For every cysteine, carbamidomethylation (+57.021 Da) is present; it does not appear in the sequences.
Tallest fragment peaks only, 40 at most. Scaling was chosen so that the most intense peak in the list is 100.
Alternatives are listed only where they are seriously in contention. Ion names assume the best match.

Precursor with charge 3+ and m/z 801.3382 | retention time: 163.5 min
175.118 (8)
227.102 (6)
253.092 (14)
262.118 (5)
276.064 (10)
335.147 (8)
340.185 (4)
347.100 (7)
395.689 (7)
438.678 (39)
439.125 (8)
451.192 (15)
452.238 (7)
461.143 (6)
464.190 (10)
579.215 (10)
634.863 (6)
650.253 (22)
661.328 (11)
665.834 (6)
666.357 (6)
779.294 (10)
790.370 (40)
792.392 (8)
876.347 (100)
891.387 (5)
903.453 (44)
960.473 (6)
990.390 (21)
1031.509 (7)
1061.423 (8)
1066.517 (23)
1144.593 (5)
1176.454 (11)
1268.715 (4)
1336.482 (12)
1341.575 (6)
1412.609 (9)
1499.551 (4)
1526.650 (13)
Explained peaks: 175.118 y1 +R | 335.147 y2 +C | 464.190 y3 +E | 579.215 y4 +D | 650.253 y5 +A | 779.294 y6 +E | 876.347 y7 +P | 438.678 y7²⁺ | 990.390 y8 +N | 1061.423 y9 +A | 1176.454 y10 +D | 1336.482 y11 +C | 1499.551 y12 +Y | 253.092 b2 +HD | 451.192 b4 +PT | 661.328 b6 +PL | 790.370 b7 +E | 395.689 b7²⁺ | 903.453 b8 +L | 1066.517 b9 +Y | 1341.575 b11 +CD | 1412.609 b12 +A | 1526.650 b13 +N | 227.102 int. PE | 276.064 int. CD | 340.185 int. PLE | 347.100 int. CDA | 439.125 int. YCD | 461.143 int. CDAN
Putative peptide: HDPTPLELYCDANPEADECR
How sure: confident
Modifications: only the fixed ones; Chemical formula: C99H148N28O38S2; Calculated mass: 2400.9951 Da; Mass error: -1.0 ppm; Matched intensity: 88%; Bond coverage: 16 of 19

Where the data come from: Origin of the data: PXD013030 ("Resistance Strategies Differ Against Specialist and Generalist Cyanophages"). Experimental condition: organism: Synechococcus; treatment: cyanophage infection. Proteolysis: trypsin. Instrument: Q Exactive; fragmentation: HCD.